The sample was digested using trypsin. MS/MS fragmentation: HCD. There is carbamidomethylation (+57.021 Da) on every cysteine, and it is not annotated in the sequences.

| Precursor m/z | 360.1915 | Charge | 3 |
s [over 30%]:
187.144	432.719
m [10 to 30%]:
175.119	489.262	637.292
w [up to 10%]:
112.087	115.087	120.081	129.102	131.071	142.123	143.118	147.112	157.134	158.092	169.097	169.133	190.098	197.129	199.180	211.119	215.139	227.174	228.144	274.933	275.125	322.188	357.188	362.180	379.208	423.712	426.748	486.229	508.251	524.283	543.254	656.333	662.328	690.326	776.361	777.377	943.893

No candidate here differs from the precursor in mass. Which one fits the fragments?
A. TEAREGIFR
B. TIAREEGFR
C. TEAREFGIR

Option B. Counting the matched b and y ions gives 3 for A, 8 for B and 2 for C.

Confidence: high, 99%
Assigned peaks: 175.119: y(1) +R, 322.188: y(2) +F, 379.208: y(3) +G, 508.251: y(4) +E, 637.292: y(5) +E, 432.719: y(7)^2+ +AR, 489.262: y(8)^2+ +I, 215.139: b(2) +TI, 158.092: y(1)-NH3, 362.180: y(3)-NH3, 776.361: y(6)-NH3, 423.712: y(7)-H2O^2+, 197.129: b(2)-H2O, 187.144: a(2), 228.144: internal AR, 357.188: internal ARE, 486.229: internal AREE, 112.087: imm R-NH3, 120.081: imm F